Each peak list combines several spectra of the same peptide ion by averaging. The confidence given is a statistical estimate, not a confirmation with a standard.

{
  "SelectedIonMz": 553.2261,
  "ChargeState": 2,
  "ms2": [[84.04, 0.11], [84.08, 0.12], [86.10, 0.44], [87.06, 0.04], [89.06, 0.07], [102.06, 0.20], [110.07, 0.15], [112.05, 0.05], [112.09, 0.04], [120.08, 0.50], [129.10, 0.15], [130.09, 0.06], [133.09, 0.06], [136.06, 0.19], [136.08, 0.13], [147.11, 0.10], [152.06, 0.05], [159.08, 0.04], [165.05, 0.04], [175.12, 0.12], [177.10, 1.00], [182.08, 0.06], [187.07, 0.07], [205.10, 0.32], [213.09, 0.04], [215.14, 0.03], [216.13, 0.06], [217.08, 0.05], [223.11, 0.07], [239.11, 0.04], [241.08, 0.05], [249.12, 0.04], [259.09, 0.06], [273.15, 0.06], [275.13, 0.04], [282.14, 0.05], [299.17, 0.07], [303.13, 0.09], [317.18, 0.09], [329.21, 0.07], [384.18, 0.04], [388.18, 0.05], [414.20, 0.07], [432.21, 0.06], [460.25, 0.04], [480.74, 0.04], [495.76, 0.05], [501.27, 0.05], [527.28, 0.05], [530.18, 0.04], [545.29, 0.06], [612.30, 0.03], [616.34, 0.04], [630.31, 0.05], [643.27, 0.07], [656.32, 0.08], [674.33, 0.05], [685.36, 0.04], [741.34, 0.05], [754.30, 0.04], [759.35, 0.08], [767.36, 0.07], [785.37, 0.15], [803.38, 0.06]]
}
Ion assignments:
y1 147.11
y4 530.18
y5 643.27
b2 205.10
y1-H2O 129.10
y1-NH3 130.09
y2-H3PO4 216.13
y3-H3PO4 317.18
y4-H3PO4 432.21
y5-H3PO4 545.29
y5-H3PO4^2 273.15
y6-H3PO4 674.33
y6-H2O 754.30
y7-H3PO4 803.38
a2 177.10
int(DT) 217.08
int(EE-H2O) 241.08
int(EE) 259.09
imm. E-H2O 84.04
imm. K-NH3 84.08
imm. L/I 86.10
imm. E 102.06
imm. F 120.08
ID: GFEELDTS[+79.9663]K
Estimated confidence: 75%
Could also be: GFEELDT[+79.9663]SK (25%)
The fragments leave the site open.
Taxon: Escherichia coli

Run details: Organism of origin: Escherichia coli. MS2 fragmentation method: HCD.